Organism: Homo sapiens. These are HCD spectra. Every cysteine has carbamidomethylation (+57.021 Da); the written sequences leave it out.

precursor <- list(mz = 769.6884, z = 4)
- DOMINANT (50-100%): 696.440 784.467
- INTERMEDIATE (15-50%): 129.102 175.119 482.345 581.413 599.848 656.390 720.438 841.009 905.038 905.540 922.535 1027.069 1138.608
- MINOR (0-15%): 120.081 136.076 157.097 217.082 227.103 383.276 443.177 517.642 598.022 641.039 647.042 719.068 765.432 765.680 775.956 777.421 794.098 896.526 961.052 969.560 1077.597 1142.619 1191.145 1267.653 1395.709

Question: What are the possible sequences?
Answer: RLLVVDPETDEQLQKLGVQVREELLR
Posterior probability: 0.99
Runners-up: none

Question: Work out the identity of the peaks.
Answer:
- internal-GV-CO, 129.10
- internal-GV, 157.10
- y1+, 175.12
- internal-TD, 217.08
- internal-PE, 227.10
- b3+, 383.28
- internal-DPET, 443.18
- b4+, 482.35
- b5+, 581.41
- y10++, 599.85
- y11++, 656.39
- b6+, 696.44
- y12++, 720.44
- precursor-NH3++++, 765.43
- precursor-NH3++++ 13C, 765.68
- y13-NH3++, 775.96
- y13++, 784.47
- y20+++, 794.10
- y14++, 841.01
- y7-H2O+, 896.53
- y15++, 905.04
- y15++ 13C, 905.54
- b8+, 922.54
- y16-NH3++, 961.05
- y16++, 969.56
- y17++, 1027.07
- y18++, 1077.60
- b10+, 1138.61
- b11+, 1267.65
- b12+, 1395.71

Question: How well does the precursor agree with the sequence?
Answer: The calculated m/z equals 769.6845; accordingly, the error equals +5.1 ppm.

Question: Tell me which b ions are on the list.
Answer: b3, b4, b5, b6, b8, b10, b11 and b12.

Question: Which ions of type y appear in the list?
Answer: y1, y10, y11, y12, y13, y14, y15, y16, y17, y18 and y20.